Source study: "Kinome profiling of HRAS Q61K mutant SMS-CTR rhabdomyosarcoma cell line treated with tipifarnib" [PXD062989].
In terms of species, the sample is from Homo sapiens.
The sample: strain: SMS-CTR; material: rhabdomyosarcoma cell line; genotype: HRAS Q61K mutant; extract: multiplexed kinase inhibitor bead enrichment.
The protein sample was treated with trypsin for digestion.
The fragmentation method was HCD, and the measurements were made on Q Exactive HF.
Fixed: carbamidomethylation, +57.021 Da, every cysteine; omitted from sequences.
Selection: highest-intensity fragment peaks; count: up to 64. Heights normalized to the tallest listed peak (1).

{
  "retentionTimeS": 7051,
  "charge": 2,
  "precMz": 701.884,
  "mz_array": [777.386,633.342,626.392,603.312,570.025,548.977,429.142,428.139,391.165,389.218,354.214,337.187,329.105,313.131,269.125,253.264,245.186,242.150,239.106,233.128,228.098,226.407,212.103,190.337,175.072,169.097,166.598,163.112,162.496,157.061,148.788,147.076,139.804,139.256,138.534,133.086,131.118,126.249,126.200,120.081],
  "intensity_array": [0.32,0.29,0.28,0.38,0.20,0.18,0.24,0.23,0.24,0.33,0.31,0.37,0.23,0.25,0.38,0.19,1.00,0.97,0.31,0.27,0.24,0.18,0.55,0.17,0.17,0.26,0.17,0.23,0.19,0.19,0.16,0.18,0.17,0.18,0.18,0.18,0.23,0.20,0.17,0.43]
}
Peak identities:
  245.186 y2
  626.392 y6
  242.150 b2
  389.218 b3
  603.312 b5
  777.386 b7
  269.125 internal PNG
  120.081 imm(F)
Possible identities:
- LQFDVSSPNGILL (prob. 70%)
- anything else (prob. 30%)